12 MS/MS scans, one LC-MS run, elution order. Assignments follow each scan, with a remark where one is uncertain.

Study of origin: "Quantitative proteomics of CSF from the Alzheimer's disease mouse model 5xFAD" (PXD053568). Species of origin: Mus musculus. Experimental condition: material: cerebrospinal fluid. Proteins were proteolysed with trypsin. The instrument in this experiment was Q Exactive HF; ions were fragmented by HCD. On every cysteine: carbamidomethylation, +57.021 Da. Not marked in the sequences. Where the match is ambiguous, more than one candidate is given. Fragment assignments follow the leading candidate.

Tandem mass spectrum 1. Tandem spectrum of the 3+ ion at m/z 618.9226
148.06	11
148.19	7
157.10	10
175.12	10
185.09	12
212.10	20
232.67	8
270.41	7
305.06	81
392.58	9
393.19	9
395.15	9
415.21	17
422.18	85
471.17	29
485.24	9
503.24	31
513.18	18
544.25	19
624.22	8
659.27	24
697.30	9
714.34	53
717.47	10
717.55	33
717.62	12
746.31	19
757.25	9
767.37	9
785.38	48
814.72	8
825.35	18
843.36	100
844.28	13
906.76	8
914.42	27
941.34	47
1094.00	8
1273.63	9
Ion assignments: {"175.12": "y1 +R", "513.18": "y4 +GNS(+79.97)", "757.25": "y6 +DE", "844.28": "y7 +S", "941.34": "y8 +P", "471.17": "y8++", "503.24": "b5", "714.34": "b7 +PN", "785.38": "b8 +A", "393.19": "b8++", "914.42": "b9 +E", "415.21": "y4-H3PO4", "544.25": "y5-H3PO4", "624.22": "y5-H2O", "659.27": "y6-H3PO4", "746.31": "y7-H3PO4", "843.36": "y8-H3PO4", "422.18": "y8-H3PO4++", "485.24": "b5-H2O", "767.37": "b8-H2O", "157.10": "int SP-CO", "185.09": "int SP", "212.10": "int PN"}
Best match: KAESSPNAEPSDEGNS(+79.97)R
Chance of being right: 0.95
Modified residues: phosphorylation on S16
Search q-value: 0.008
Protein: SPARC-like protein 1 (Sparcl1, P70663)
Organism: Mus musculus
Order not fixed by the main ion series: K1-S5, P6-N7, D12-E13, G14-S16

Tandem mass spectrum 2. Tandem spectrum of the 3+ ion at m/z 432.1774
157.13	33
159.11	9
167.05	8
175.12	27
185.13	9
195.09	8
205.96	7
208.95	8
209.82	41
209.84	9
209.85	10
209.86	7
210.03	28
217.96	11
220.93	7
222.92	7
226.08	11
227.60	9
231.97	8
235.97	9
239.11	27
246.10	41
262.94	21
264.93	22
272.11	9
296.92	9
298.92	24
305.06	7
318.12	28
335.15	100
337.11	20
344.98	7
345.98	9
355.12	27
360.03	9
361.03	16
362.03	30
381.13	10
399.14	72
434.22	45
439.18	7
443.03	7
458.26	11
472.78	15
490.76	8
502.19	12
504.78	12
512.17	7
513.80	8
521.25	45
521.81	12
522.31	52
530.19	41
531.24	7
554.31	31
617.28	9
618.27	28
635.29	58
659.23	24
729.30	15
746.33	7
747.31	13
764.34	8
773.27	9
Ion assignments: {"175.12": "y1 +R", "335.15": "y2 +C", "434.22": "y3 +V", "521.25": "y4 +S", "635.29": "y5 +N", "764.34": "y6 +E", "239.11": "b2 +HT", "399.14": "b3 +C", "530.19": "b4 +M", "659.23": "b5 +E", "773.27": "b6 +N", "318.12": "y2-NH3", "617.28": "y5-H2O", "618.27": "y5-NH3", "746.33": "y6-H2O", "747.31": "y6-NH3", "381.13": "b3-H2O", "512.17": "b4-H2O", "502.19": "a4"}
Best match: HTCMENSVCR selected as M+1
Chance of being right: 0.99
Modified residues: only the fixed ones
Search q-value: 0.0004
Protein: Protein kinase C-binding protein NELL2 (Nell2, Q61220)
Organism: Mus musculus
Order not fixed by the main ion series: H1-T2

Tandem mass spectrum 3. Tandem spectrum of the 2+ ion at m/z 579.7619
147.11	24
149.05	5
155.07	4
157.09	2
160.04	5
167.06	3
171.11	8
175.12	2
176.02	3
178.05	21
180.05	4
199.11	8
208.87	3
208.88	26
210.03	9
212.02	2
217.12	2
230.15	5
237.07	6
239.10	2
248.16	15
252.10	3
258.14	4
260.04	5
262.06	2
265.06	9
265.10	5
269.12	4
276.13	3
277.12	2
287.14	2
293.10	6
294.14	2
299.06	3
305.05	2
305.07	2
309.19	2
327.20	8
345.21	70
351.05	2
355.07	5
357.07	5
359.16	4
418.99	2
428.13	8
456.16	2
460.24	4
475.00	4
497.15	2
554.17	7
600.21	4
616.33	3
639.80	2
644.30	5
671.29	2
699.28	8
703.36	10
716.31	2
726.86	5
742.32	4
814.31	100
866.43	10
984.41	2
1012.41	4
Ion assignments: -
Best match: no peptide assigned

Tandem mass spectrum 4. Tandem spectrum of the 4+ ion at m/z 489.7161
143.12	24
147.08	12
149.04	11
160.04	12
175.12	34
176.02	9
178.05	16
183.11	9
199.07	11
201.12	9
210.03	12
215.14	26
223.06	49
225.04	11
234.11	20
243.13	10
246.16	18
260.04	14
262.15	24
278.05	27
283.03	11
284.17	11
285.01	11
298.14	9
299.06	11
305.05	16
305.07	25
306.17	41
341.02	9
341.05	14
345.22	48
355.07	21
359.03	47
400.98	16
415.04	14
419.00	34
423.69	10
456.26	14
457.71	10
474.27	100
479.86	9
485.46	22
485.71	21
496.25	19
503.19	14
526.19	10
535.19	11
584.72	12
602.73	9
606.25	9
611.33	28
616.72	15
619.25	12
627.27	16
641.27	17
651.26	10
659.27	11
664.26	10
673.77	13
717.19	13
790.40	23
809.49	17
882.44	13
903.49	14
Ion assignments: {"175.12": "y1 +R", "246.16": "y2 +A", "345.22": "y3 +V", "474.27": "y4 +E", "611.33": "y5 +H", "306.17": "y5++", "535.19": "b9++", "616.72": "b10++ +Y", "456.26": "y4-H2O", "526.19": "b9-H2O++", "664.26": "b11-H2O++", "485.46": "parent-NH3++++", "485.71": "parent-NH3++++ M+1"}
Best match: ENPTTFM(+15.99)GHYLHEVAR with a calcium ion in place of two protons (+37.947 Da) (unlocalised)
Chance of being right: 0.35

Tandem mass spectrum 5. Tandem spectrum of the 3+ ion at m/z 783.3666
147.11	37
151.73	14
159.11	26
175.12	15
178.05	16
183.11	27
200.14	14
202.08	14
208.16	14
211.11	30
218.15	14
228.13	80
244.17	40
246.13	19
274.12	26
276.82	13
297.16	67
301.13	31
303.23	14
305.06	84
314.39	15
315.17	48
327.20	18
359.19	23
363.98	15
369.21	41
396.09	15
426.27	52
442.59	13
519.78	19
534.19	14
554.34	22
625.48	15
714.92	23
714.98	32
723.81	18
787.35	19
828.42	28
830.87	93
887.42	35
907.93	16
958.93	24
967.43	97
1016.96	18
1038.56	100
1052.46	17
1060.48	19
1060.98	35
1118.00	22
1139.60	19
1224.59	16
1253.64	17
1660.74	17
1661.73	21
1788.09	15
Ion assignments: {"147.11": "y1 +K", "244.17": "y2 +P", "554.34": "y5 +GPR", "828.42": "y7 +CN", "1038.56": "y9 +PL", "519.78": "y9++", "1139.60": "y10 +T", "1253.64": "y11 +N", "787.35": "y13++ +CC", "1660.74": "y14 +S", "830.87": "y14++", "887.42": "y15++ +I", "967.43": "y16++ +C", "1016.96": "y17++ +V", "1060.48": "y18++ +S", "228.13": "b2 +LN", "315.17": "b3 +S", "1052.46": "b18++", "958.93": "y16-NH3++", "211.11": "b2-NH3", "297.16": "b3-H2O", "200.14": "a2", "202.08": "int NS", "246.13": "int CI-CO", "274.12": "int CI", "1060.98": "y18++ M+1", "1661.73": "y14 M+1"}
Best match: LNSVCISCCNTPLCNGPRPK selected as M+1
Chance of being right: 0.99
Modified residues: only the fixed ones
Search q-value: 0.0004
Protein: Ly6/PLAUR domain-containing protein 1 (Lypd1, Q8BLC3)
Organism: Mus musculus
Order not fixed by the main ion series: L1-N2, P12-L13, C14-N15, G16-R18

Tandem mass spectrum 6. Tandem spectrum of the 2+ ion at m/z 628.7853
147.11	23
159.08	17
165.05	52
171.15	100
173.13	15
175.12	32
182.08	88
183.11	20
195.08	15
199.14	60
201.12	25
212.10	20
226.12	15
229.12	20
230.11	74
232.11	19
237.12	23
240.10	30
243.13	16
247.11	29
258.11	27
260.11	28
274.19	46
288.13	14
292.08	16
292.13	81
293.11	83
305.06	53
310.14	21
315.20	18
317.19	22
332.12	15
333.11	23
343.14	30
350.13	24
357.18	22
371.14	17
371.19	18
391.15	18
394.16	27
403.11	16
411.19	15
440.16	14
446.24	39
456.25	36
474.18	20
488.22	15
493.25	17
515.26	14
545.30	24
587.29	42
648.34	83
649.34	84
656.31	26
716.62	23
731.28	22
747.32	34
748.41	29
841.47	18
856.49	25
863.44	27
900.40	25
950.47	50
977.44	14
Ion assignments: {"182.08": "y1 +Y", "310.14": "y2 +Q", "411.19": "y3 +T", "199.14": "b2 +VV", "456.25": "b4 +EQ", "587.29": "b5 +M", "747.32": "b6 +C", "292.13": "y2-H2O", "293.11": "y2-NH3", "394.16": "y3-NH3", "171.15": "a2", "357.18": "int VEQ", "391.15": "int MCV", "488.22": "int VEQM"}
Best match: VVEQMCVTQY
Chance of being right: 0.99
Modified residues: only the fixed ones
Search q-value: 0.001
Order not fixed by the main ion series: E3-Q4

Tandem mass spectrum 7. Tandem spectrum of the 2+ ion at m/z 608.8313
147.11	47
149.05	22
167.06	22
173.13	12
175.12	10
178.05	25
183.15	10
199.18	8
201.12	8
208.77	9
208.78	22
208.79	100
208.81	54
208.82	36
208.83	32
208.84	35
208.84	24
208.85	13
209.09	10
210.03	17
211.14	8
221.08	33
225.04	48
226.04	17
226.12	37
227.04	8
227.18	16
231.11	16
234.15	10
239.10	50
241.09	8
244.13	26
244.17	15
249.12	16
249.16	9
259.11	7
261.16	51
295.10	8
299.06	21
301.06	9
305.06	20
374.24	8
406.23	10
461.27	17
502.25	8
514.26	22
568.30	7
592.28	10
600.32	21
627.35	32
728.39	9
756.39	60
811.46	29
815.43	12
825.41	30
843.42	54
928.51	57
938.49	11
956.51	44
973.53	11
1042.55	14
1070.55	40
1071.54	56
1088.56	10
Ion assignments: {"147.11": "y1 +K", "261.16": "y2 +N", "374.24": "y3 +L", "461.27": "y4 +S", "514.26": "b4", "627.35": "b5 +L", "756.39": "b6 +E", "843.42": "b7 +S", "956.51": "b8 +L", "1070.55": "b9 +N", "244.13": "y2-NH3", "928.51": "y8-NH3", "1042.55": "y9-H2O", "825.41": "b7-H2O", "938.49": "b8-H2O", "728.39": "a6", "815.43": "a7", "600.32": "parent-NH3++"}
Best match: RS(+27.99)ELLESLNK
Chance of being right: 0.60

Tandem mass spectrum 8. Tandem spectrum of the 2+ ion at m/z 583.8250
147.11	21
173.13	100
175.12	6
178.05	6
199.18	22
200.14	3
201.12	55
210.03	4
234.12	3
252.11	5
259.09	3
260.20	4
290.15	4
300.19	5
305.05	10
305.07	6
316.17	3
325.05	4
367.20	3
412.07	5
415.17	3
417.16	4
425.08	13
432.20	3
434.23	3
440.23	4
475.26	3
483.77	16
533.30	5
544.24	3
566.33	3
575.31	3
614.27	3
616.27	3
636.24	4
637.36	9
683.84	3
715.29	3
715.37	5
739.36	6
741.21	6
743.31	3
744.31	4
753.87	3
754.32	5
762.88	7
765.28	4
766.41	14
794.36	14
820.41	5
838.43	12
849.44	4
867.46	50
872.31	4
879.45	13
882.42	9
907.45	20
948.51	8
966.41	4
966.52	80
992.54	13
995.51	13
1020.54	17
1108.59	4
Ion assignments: -
Best match: unknown

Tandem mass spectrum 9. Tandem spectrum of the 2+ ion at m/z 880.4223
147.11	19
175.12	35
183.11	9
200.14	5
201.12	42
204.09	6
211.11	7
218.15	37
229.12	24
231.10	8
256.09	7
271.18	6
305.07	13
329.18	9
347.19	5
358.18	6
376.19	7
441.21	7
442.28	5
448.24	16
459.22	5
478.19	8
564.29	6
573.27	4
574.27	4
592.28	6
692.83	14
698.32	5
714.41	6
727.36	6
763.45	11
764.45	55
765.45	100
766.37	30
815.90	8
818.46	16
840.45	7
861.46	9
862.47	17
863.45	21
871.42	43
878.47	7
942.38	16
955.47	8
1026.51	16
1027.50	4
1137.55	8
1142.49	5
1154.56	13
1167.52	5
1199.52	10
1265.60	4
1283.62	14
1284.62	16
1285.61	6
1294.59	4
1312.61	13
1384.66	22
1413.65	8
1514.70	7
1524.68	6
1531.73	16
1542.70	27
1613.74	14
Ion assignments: {"147.11": "y1 +K", "218.15": "y2 +A", "347.19": "y3 +E", "448.24": "y4 +T", "818.46": "y8", "955.47": "y9 +D(+21.98)", "1026.51": "y10 +A", "1154.56": "y11 +Q", "1283.62": "y12 +E", "1384.66": "y13 +T", "692.83": "y13++", "1531.73": "y14 +F", "766.37": "y14++", "815.90": "y15++ +V", "229.12": "b2 +EV", "376.19": "b3 +F", "942.38": "b8", "1142.49": "b10 +LS", "1199.52": "b11 +G", "1312.61": "b12 +I", "1413.65": "b13 +T", "1542.70": "b14 +E", "1613.74": "b15 +A", "200.14": "y2-H2O", "329.18": "y3-H2O", "1137.55": "y11-NH3", "1265.60": "y12-H2O", "1514.70": "y14-NH3", "211.11": "b2-H2O", "358.18": "b3-H2O", "459.22": "b4-H2O", "1294.59": "b12-H2O", "1524.68": "b14-H2O", "201.12": "a2", "871.42": "parent-H2O++", "231.10": "int TE", "1284.62": "y12 M+1"}
Best match: EVFTEQADLSGITEAK with a sodium ion in place of a proton (+21.982 Da); the site is not settled
Chance of being right: 0.90
Protein: Serine (or cysteine) peptidase inhibitor, clade A, member 3K (Serpina3k, A0A0R4J0I1)
Organism: Mus musculus

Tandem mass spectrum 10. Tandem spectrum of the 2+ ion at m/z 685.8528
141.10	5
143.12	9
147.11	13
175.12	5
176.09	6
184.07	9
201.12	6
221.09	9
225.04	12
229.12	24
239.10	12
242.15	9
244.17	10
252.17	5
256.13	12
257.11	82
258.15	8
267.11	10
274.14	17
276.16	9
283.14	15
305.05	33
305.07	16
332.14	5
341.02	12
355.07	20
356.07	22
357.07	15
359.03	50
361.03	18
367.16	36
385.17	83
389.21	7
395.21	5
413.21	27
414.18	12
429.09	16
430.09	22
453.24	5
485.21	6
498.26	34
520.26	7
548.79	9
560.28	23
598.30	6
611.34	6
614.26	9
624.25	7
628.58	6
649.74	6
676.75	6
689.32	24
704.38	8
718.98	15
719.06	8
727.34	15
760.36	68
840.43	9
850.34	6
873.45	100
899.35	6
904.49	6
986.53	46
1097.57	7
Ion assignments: {"147.11": "y1 +K", "276.16": "y2 +E", "413.21": "y3 +H", "560.28": "y4 +F", "689.32": "y5 +E", "760.36": "y6 +A", "873.45": "y7 +L", "986.53": "y8 +I", "257.11": "b2 +(+27.99)-DL", "385.17": "b3 +Q", "498.26": "b4 +I", "611.34": "b5 +L", "258.15": "y2-H2O", "395.21": "y3-H2O", "1097.57": "y9-NH3", "548.79": "y9-H2O++", "367.16": "b3-H2O", "229.12": "a2", "242.15": "int LQ", "267.11": "int HE", "414.18": "int EFH", "485.21": "int AEFH"}
Best match: (+27.99)-DLQILAEFHEK
Chance of being right: 0.80

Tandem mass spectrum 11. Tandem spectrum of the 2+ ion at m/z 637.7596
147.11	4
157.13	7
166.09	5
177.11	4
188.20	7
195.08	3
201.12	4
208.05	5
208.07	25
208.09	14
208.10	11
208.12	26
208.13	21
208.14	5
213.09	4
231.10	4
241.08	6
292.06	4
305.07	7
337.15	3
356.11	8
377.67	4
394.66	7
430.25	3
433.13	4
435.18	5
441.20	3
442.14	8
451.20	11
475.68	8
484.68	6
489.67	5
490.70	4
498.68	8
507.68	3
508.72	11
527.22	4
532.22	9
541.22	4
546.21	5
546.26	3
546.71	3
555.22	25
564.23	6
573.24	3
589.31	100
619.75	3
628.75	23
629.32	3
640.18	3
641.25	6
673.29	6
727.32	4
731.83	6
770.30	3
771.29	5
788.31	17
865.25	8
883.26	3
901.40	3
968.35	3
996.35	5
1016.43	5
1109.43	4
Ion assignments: {"166.09": "y1 +F", "673.29": "y5", "788.31": "y6 +D", "901.40": "y7 +I", "1016.43": "y8 +D", "883.26": "b7", "996.35": "b8 +L", "1109.43": "b9 +L", "770.30": "y6-H2O", "771.29": "y6-NH3", "241.08": "b2-H2O", "356.11": "b3-H2O", "865.25": "b7-H2O", "231.10": "a2", "968.35": "a8", "628.75": "parent-H2O++"}
Best match: EEDIDENLLF, carrying a calcium ion in place of two protons (+37.947 Da) at an undetermined site
Chance of being right: 0.90
Protein: SPARC-like protein 1 (Sparcl1, P70663)
Organism: Mus musculus

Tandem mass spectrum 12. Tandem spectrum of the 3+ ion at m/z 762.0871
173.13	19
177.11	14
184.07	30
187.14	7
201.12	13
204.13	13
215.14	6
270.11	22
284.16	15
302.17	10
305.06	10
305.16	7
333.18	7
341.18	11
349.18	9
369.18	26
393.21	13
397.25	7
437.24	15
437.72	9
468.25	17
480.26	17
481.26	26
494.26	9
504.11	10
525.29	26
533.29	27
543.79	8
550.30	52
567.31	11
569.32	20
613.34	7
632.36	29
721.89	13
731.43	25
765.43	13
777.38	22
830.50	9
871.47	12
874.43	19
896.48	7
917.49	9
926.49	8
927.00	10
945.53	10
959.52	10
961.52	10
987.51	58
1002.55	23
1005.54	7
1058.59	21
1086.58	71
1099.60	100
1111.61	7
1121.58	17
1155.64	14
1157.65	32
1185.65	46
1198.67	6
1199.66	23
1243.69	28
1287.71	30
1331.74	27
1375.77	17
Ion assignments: {"204.13": "y2 +GK", "333.18": "y3 +E", "533.29": "y5 +SL", "632.36": "y6 +V", "731.43": "y7 +V", "830.50": "y8 +V", "945.53": "y9 +D", "1002.55": "y10 +G", "1099.60": "y11 +P", "550.30": "y11++", "1198.67": "y12 +V", "871.47": "y17++", "201.12": "b2 +SL", "302.17": "b3 +T", "777.38": "b7", "874.43": "b8 +P", "987.51": "b9 +I", "1086.58": "b10 +V", "1185.65": "b11 +V", "926.49": "y18-H2O++", "284.16": "b3-H2O", "397.25": "b4-H2O", "173.13": "a2", "959.52": "a9", "1058.59": "a10", "1157.65": "a11", "187.14": "int LT-CO", "215.14": "int LT", "270.11": "int PGD", "369.18": "int VPGD", "468.25": "int PGDVV", "567.31": "int PGDVVV", "927.00": "y18-H2O++ M+1"}
Best match: SLTIQPDPIVVPGDVVVSLEGK + a sodium ion in place of a proton (+21.982 Da) (site open)
Chance of being right: 0.90
Protein: Ganglioside GM2 activator (Gm2a, Q60648)
Organism: Mus musculus